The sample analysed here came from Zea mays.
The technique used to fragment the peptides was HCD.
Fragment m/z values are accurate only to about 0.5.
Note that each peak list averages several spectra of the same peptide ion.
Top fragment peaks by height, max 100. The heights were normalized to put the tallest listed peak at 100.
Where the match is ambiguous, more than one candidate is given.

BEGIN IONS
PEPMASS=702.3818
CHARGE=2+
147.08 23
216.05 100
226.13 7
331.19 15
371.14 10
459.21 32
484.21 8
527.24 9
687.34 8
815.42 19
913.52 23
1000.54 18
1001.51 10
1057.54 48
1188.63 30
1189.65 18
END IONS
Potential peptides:
#1 TNMGSVLLEAGLAK [0.99]
Calculated mass: 1402.7490 Da; Intensity explained: 87%; Stretches of unproven order: T1-N2, V6-E9, A10-G11, L12-A13
Fragment assignments: 147.08 = y1 | 216.05 = b2 | 331.19 = y3 | 371.14 = y4-NH3 | 459.21 = y5 | 913.52 = y9 | 1000.54 = y10 | 1001.51 = y10 iso1 | 1057.54 = y11 | 1188.63 = y12 | 1189.65 = y12 iso1